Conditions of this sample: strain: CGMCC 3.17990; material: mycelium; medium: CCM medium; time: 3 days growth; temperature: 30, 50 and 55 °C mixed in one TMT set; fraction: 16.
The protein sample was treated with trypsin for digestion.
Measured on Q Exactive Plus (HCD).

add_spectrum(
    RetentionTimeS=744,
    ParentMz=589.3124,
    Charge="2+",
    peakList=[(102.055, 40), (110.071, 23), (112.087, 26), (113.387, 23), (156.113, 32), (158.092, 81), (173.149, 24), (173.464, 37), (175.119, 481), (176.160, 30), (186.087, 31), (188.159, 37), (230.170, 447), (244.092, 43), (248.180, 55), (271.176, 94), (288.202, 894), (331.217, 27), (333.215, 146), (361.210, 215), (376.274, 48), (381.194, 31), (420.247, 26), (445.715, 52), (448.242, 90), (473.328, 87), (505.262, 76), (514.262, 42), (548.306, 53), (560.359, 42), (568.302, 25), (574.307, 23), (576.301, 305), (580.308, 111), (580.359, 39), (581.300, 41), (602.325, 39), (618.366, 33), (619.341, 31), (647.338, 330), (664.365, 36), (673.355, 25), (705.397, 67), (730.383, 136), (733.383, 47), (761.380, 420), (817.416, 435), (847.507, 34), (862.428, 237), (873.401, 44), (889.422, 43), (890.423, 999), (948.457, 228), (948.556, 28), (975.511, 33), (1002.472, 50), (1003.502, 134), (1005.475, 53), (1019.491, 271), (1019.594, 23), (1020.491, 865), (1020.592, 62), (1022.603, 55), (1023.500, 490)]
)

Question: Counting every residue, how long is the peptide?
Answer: Length: 9 residues.

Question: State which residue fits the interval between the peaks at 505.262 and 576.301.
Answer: Between the peaks lies a gap of 71.039, matching alanine (A), for which the residue mass is 71.037.

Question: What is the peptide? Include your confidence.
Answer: [+229.1629]-MSGAANEIR (confidence 99%)

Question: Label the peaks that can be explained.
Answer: 102.055 -> immonium E, 112.087 -> immonium R-NH3, 158.092 -> y1-NH3, 175.119 -> y1, 186.087 -> int. AN, 230.170 -> whole tag, 244.092 -> int. NE, 271.176 -> y2-NH3, 288.202 -> y2, 333.215 -> a1, 361.210 -> b1, 420.247 -> a2, 448.242 -> b2, 505.262 -> b3, 514.262 -> y4-NH3, 548.306 -> a4, 576.301 -> b4, 580.308 -> precursor-H2O++, 602.325 -> y5, 619.341 -> a5, 647.338 -> b5, 673.355 -> y6, 730.383 -> y7, 733.383 -> a6, 761.380 -> b6, 817.416 -> y8, 862.428 -> a7, 873.401 -> b7-NH3, 890.423 -> b7, 975.511 -> a8, 1003.502 -> b8

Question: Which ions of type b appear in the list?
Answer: b1, b2, b3, b4, b5, b6, b7 and b8.

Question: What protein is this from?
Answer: 1-acyl-sn-glycerol-3-phosphate acyltransferase (CTHT_0070190, G0SHJ0, Chaetomium thermophilum), residues 164 to 172.